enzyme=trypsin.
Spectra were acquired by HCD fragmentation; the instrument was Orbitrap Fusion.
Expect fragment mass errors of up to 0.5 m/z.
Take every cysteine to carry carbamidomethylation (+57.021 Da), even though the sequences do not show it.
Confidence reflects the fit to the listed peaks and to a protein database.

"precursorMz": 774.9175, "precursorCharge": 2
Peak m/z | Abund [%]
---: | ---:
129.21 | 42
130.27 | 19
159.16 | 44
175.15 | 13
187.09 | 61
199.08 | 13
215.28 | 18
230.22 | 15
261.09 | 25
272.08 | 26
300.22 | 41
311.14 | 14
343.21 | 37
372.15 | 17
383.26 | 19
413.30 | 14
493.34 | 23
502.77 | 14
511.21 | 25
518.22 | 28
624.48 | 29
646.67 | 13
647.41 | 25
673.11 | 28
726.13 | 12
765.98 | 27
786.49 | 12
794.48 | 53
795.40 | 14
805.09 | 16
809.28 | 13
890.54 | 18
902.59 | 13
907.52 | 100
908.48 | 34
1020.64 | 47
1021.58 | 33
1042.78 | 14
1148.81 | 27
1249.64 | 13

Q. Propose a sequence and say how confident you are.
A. SVLTQIIFEQENK
Est. probability: 0.99

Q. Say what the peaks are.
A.
- 129.21: y(1)-H2O
- 159.16: a(2)
- 187.09: b(2)
- 261.09: y(2)
- 300.22: b(3)
- 372.15: y(3)-H2O
- 383.26: b(4)-H2O
- 511.21: b(5)-H2O or y(8)++
- 518.22: y(4)
- 624.48: b(6)-H2O
- 647.41: y(5)
- 673.11: y(11)-H2O++
- 765.98: p-H2O++
- 794.48: y(6)
- 795.40: y(6) M+1
- 890.54: y(7)-NH3
- 902.59: b(8)
- 907.52: y(7)
- 908.48: y(7) M+1
- 1020.64: y(8)
- 1021.58: y(8) M+1
- 1148.81: y(9)
- 1249.64: y(10)

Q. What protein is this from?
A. Putative regulator for granule-associated proteins (phaR, Q9APJ1), residues 67 to 79.

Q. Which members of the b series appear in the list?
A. b2, b3 and b8.